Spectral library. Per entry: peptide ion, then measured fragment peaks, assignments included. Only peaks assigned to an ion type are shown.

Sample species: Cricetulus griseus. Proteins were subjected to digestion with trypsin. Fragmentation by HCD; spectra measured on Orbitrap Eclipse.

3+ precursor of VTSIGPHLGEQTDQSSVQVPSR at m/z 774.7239
173.128	49	a2
175.118	13	y1
183.112	14	b2-H2O
201.122	37	b2
216.098	12	int. QS
228.135	10	int. VQ
230.113	60	int. QT
262.149	6	y2
270.145	21	b3-H2O
327.130	7	int. QTD-H2O
345.143	8	int. QTD
359.203	100	y3
458.272	45	y4
485.260	12	y9-H2O^2+
485.753	11	y9-NH3^2+
586.329	72	y5
668.323	11	b13^2+
685.397	38	y6
772.427	67	y7
859.462	92	y8
859.932	9	b17-H2O^2+
884.443	8	y16^2+
932.955	12	b18^2+
933.458	22	b18^2+ M+1
952.954	8	y18-NH3^2+
961.479	21	y18^2+
969.514	7	y9-H2O
970.488	18	y9-NH3
987.520	35	y9
991.515	10	b10
1018.016	8	y19^2+
1053.020	17	y20-NH3^2+
1061.524	39	y20^2+
1102.549	22	y10
1112.047	16	y21^2+
1119.579	19	b11
1203.602	11	y11
1220.621	10	b12
1331.636	7	y12
1335.657	25	b13
1463.700	9	b14
1517.725	9	y14
Probability correct: 99%

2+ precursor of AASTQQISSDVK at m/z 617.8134
129.102	100	y1-H2O
130.086	9	y1-NH3
143.081	24	b2
147.112	20	y1
212.102	7	b3-H2O
228.170	9	y2-H2O
230.113	13	b3
246.180	21	y2
313.151	12	b4-H2O
443.734	5	y8-H2O^2+
445.203	3	int. STQQ
448.241	9	y4
452.737	3	y8^2+
459.222	3	b5
494.260	4	y9-H2O^2+
503.264	4	y9^2+
535.271	26	y5
570.253	3	b6-NH3
648.352	25	y6
759.391	8	y7-NH3
776.418	25	y7
887.446	10	y8-NH3
904.474	16	y8
989.459	4	b10
990.457	5	b10 M+1
1005.524	9	y9
1092.537	17	y10
Probability correct: 99%